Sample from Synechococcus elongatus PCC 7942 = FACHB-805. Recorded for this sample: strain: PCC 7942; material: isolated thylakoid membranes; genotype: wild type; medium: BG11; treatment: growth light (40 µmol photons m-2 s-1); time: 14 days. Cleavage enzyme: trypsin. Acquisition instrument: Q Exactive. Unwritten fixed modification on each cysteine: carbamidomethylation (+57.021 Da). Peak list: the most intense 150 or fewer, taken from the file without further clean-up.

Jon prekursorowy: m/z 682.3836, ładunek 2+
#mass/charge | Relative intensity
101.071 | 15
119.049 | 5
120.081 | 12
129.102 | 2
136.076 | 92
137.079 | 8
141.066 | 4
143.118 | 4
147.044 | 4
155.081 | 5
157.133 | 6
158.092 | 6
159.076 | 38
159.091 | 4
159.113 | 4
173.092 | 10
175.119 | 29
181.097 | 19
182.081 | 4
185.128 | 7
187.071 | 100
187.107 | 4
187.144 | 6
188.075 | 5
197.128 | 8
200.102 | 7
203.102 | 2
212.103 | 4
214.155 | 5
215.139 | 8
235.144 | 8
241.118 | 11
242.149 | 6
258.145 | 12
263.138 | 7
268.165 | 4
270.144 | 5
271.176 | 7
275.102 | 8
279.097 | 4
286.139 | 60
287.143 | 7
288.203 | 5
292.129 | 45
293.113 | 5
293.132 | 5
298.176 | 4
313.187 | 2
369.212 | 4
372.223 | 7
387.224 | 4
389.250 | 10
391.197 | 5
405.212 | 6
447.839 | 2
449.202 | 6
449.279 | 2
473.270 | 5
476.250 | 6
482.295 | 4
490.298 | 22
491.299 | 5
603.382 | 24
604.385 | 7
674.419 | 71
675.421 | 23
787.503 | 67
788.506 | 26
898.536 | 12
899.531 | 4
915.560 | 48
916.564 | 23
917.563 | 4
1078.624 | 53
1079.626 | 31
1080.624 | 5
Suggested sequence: DAVYQIALTTLR (99%)
Modified residues: none
Elemental formula: C61H102N16O19
Peak annotations: 101.071 [immonium Q], 136.076 [immonium Y], 137.079 [immonium Y 13C], 157.133 [int. IA-CO], 158.092 [y1-NH3], 159.076 [a2], 175.119 [y1], 185.128 [int. IA], 187.071 [b2], 187.144 [int. LT-CO], 188.075 [b2 13C], 197.128 [int. LT-H2O], 203.102 [int. TT], 214.155 [int. QI-CO], 215.139 [int. LT], 235.144 [int. VY-CO], 242.149 [int. QI], 258.145 [a3], 263.138 [int. VY], 271.176 [y2-NH3], 286.139 [b3], 287.143 [b3 13C], 288.203 [y2], 292.129 [int. YQ], 293.132 [int. YQ 13C], 313.187 [int. QIA], 372.223 [y3-NH3], 387.224 [int. ALTT], 389.250 [y3], 391.197 [int. VYQ], 405.212 [int. YQI], 449.202 [b4], 449.279 [y8-H2O(2+)], 473.270 [y4-NH3], 476.250 [int. YQIA], 490.298 [y4], 491.299 [y4 13C], 603.382 [y5], 604.385 [y5 13C], 674.419 [y6], 675.421 [y6 13C], 787.503 [y7], 788.506 [y7 13C], 898.536 [y8-NH3], 899.531 [y8-NH3 13C], 915.560 [y8], 916.564 [y8 13C], 917.563 [y8 13C2], 1078.624 [y9], 1079.626 [y9 13C], 1080.624 [y9 13C2]